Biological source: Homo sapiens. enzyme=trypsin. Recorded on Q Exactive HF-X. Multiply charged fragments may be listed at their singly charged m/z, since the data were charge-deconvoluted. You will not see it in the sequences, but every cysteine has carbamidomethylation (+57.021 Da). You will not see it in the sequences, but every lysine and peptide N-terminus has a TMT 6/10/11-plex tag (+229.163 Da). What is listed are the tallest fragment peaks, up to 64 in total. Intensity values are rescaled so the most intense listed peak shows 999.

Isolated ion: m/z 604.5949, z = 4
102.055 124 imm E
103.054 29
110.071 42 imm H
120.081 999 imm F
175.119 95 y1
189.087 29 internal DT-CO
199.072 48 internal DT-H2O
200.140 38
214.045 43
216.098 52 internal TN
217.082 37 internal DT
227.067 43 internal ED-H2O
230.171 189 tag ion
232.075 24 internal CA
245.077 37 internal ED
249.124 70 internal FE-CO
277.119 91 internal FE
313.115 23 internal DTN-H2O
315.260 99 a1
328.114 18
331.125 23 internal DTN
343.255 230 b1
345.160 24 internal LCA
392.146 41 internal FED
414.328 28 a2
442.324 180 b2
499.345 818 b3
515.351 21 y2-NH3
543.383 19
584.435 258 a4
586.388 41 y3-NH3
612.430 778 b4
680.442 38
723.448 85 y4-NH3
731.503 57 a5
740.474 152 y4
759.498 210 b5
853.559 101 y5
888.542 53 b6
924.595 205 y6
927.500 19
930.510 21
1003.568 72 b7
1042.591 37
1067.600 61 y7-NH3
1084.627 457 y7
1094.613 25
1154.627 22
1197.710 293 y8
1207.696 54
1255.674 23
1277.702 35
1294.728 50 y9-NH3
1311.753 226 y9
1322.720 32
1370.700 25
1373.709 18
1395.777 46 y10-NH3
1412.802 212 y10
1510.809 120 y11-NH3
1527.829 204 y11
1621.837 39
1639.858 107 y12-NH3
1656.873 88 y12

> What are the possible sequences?
LVGLFEDTNLCAIHAKR (prob. 0.99)

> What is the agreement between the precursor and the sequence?
Error in ppm: -0.2 (calculated m/z 604.5950).

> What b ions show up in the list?
b1, b2, b3, b4, b5, b6 and b7.

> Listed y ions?
y1, y4, y5, y6, y7, y8, y9, y10, y11 and y12.

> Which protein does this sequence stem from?
Histone H3.3 (H3-3A, P84243), residues 101 to 117 (shared; other genes: 3).